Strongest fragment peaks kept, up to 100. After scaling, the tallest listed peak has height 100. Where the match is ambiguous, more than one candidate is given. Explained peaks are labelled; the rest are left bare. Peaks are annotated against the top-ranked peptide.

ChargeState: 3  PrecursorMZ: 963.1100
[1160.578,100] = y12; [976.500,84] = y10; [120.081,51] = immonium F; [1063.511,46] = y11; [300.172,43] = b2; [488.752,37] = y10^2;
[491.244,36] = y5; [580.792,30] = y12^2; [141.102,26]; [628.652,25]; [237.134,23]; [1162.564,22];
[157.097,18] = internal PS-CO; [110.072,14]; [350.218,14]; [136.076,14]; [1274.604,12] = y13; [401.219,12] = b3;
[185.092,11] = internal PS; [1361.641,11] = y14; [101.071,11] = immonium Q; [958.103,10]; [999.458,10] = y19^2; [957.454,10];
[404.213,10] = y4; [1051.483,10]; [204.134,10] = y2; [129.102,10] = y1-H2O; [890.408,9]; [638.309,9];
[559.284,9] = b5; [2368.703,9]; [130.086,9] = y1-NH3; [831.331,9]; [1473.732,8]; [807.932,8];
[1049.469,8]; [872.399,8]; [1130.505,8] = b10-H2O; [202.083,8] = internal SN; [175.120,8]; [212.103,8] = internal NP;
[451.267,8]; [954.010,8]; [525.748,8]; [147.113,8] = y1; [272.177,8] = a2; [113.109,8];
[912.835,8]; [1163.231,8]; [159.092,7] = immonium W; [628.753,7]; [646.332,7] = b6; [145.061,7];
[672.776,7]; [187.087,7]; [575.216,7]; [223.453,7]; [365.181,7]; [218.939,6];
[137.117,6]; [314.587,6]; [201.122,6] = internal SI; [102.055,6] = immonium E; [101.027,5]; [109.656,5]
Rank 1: LWTSASDQQMTEFSNPSPSTSISAEGK isolated at M+1 - 0.85
PTMs: none | Chemical formula: C122H188N32O47S | Calculated mass: 2885.3025 Da | Share of listed intensity explained: 63% | Organism: Homo sapiens | Neutral mass: 2886.308 Da (M+1 peak) | Order taken from the database: L1-W2, S4-A5, D7-Q8, Q9-F13, P18-I22, A24-E25

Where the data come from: Sample organism: Homo sapiens. The sample: material: formalin-fixed paraffin-embedded tumor tissue; clinical group: diffuse large B-cell lymphoma; mixed: patient tumor and super-SILAC cell line standard; extract: tryptic peptides, strong anion exchange fractionation. Digest: trypsin. Frag. method: HCD.